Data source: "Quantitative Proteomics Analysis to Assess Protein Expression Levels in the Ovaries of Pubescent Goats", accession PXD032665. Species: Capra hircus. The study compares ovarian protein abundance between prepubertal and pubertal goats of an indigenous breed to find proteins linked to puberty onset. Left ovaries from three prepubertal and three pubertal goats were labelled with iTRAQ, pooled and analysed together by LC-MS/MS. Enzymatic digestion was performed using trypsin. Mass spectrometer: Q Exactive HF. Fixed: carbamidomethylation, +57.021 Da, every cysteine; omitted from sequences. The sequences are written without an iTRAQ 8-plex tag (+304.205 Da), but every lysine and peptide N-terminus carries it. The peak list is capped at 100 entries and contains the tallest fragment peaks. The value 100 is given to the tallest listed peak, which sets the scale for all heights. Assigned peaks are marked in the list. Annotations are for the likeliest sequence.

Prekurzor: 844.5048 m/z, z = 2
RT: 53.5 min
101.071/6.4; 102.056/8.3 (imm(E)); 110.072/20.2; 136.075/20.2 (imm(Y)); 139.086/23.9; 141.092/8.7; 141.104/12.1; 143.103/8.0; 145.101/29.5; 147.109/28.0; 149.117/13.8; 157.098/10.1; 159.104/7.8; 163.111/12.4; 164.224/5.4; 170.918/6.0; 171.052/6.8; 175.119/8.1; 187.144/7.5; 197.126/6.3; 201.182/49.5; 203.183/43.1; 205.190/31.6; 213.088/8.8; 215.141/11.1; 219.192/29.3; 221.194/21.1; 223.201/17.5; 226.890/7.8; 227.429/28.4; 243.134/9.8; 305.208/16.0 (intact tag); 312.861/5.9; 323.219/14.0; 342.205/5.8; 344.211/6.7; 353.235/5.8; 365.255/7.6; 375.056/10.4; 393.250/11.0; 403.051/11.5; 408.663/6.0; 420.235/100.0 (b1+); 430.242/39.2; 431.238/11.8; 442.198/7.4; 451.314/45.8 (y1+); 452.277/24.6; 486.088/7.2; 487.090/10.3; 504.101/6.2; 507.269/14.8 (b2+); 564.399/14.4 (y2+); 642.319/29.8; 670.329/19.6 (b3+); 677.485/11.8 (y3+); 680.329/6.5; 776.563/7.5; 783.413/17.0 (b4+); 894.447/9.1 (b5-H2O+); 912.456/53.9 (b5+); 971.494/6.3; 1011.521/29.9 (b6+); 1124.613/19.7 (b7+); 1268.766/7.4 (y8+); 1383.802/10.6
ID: N(deam)SYLEVLLK
P(correct): 99%
Competing matches: none in contention
Mods: deamidation on N1
Chemical formula: C64[13C]14H130N16[15N]2O22
Intensity explained: 35%
Cleavages seen: 8 of 8
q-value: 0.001